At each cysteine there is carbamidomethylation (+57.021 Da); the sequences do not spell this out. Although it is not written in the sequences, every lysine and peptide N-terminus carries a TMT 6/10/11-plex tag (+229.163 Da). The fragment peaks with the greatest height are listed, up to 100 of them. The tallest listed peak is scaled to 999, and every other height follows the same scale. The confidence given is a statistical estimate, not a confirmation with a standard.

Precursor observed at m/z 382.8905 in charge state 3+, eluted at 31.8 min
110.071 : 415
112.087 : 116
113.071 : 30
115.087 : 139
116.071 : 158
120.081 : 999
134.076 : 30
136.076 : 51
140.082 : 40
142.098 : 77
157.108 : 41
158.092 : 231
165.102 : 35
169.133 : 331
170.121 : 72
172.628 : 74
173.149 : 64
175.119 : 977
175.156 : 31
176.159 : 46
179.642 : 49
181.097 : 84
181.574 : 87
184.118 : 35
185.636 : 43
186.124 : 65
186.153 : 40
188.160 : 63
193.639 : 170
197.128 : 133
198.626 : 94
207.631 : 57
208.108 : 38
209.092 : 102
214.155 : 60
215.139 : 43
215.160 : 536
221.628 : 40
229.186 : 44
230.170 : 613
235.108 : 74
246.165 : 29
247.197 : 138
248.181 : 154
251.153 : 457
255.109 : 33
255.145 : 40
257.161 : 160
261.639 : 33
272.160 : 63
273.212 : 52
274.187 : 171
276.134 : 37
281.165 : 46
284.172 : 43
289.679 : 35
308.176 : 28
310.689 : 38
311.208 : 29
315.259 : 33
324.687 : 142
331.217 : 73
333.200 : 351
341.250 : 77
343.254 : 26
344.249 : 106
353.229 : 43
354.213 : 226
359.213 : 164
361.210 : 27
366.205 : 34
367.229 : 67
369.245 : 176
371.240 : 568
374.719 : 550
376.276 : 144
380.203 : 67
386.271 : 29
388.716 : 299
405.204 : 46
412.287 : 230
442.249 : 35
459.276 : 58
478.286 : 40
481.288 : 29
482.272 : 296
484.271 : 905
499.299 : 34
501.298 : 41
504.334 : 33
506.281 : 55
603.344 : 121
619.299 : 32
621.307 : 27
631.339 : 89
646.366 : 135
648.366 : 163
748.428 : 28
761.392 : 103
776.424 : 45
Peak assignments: F immonium 120.08; y1 175.12; b2-NH3 484.27; tag ion 230.17; y3 371.24; b2++ 251.15; internal PV-CO 169.13; b4++ 388.72; y4-NH3 482.27; y1-NH3 158.09; y3-NH3 354.21; y2 274.19; b1++ 193.64; b3 648.37; y2-NH3 257.16; b3++ 324.69; y5 646.37; internal PV 197.13; R-NH3 immonium 112.09; y6 761.39; b3-NH3 631.34; b4-NH3++ 380.20; y3++ 186.12; b4 776.42; y3-H2O 353.23; y1-H2O 157.11; b2 501.30; internal FQ 276.13; y4 499.30; b1 386.27; y4-H2O 481.29; a4 748.43
Proposed peptide: RDFQPVR (99%)
Chemical formula: C48[13C]4H84N15[15N]O13 | Calculated monoisotopic mass: 1145.6508 Da | Intensity explained: 56% | Bonds covered: 6 of 6 | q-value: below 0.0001 | Protein match: Calcium-transporting ATPase (Atp2b3, Q0VF55) | Location: 556-562 | Protein's organism: Mus musculus | Residues whose order the peaks leave open: none

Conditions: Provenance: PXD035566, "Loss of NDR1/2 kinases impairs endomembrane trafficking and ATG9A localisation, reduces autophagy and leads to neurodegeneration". This one is from Mus musculus. The sample: strain: C57BL/6J background; material: hippocampus; time: postnatal day 20; extract: total proteome (phospho-enrichment flow-through), high-pH reversed-phase fraction; tmt mix: 5 control and 5 Ndr1/2 double knockout hippocampi; fraction: high-pH fraction 4. Protein digestion was performed with trypsin. MS2 spectra: HCD, acquired on Orbitrap Eclipse.